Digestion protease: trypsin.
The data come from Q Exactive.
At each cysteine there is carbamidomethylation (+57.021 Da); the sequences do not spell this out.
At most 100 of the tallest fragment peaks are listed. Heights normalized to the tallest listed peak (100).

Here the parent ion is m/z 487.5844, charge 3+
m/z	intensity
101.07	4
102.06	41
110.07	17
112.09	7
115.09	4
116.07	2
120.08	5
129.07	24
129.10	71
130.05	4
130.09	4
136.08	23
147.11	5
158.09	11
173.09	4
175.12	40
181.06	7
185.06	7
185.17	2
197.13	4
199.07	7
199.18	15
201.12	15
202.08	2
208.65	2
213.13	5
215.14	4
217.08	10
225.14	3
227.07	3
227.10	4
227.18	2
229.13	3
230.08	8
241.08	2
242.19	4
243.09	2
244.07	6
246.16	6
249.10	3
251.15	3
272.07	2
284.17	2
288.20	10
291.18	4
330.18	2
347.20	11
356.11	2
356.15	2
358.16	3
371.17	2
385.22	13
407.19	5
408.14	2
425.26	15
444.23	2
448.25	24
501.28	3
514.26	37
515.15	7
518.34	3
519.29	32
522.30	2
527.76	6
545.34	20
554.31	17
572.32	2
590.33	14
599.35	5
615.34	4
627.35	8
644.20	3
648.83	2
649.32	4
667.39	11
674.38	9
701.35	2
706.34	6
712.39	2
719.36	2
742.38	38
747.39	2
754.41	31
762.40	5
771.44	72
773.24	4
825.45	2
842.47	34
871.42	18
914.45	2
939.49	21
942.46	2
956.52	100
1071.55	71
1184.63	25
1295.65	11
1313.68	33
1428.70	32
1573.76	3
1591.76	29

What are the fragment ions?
[(102.06, "immonium E"), (175.12, "y1"), (742.38, "b6"), (514.26, "b4"), (519.29, "y5"), (448.25, "y4"), (871.42, "b7"), (590.33, "y6"), (385.22, "b3"), (158.09, "y1-NH3"), (347.20, "y3"), (627.35, "b5"), (112.09, "immonium R-NH3"), (246.16, "y2"), (501.28, "y5-H2O"), (229.13, "y2-NH3"), (251.15, "y5-H2O(2+)"), (358.16, "internal LDE"), (701.35, "y7-H2O"), (572.32, "y6-H2O"), (942.46, "b8"), (330.18, "y3-NH3")]

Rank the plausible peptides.
RLDEIDEAATTAR (99%)

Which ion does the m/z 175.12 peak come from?
For m/z 175.12, the assignment is y1: the last residue (R), charge 1+.

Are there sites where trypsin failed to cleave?
Cleavage did not occur after R1; the total is 1.